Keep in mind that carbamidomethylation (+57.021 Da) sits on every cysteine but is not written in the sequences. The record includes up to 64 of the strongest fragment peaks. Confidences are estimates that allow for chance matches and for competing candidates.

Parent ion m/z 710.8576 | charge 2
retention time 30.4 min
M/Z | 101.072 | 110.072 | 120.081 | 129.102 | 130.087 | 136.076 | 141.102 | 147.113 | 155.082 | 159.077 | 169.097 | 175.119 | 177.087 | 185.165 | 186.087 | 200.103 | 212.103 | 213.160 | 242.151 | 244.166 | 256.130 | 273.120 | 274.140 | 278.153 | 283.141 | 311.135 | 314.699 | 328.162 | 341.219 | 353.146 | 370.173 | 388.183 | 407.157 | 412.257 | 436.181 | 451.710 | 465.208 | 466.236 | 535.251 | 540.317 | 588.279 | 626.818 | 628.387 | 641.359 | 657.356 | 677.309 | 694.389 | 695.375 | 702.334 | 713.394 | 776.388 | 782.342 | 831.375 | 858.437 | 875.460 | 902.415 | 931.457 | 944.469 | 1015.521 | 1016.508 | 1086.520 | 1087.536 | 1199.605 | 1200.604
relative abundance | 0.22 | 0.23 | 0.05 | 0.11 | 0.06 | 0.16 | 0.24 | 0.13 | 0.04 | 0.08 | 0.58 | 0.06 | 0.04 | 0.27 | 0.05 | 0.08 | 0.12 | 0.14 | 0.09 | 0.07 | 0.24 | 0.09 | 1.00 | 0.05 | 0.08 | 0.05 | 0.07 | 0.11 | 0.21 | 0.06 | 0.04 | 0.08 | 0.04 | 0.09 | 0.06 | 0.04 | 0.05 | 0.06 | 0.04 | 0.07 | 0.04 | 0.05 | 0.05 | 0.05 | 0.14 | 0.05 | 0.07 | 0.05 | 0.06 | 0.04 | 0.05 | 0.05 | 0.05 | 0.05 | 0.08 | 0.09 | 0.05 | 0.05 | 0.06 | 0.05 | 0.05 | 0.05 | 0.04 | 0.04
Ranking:
#1 VIQAQTAYSANPAS, 99%
Modifications: none | Calculated monoisotopic mass: 1419.6994 Da | Error: +0.9 ppm | Explained intensity: 68% | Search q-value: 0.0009 | Protein match: Syntenin-1 (Sdcbp, O08992) | Protein's organism: Mus musculus | Termini: one end was not made by the enzyme
Fragment annotation: y2 at 177.09 | y3 at 274.14 | y4 at 388.18 | b2 at 213.16 | b3 at 341.22 | b4 at 412.26 | b5 at 540.32 | b6 at 641.36 | b8 at 875.46 | y2-18 at 159.08 | y3-18 at 256.13 | y4-18 at 370.17 | b7-18 at 694.39 | b7-17 at 695.38 | b8-17 at 858.44 | b10-18 at 1015.52 | b10-17 at 1016.51 | a2 at 185.17 | int. PA-28 at 141.10 | int. PA at 169.10 | int. AN at 186.09 | int. QA at 200.10 | int. NP at 212.10 | int. IQ at 242.15 | int. SAN at 273.12 | int. ANP at 283.14 | int. QAQ at 328.16 | int. YSAN at 436.18 | Imm-Q at 101.07 | Imm-Y at 136.08

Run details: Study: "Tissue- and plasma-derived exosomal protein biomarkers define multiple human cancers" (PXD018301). Organisms in this study: Homo sapiens and Mus musculus. Sample details: strain: AsPC-1 (pancreatic cancer cell line); material: exosomes from cell culture supernatant; extract: sequential ultracentrifugation, tryptic digest. Digestion protease: trypsin. Fragmentation: HCD.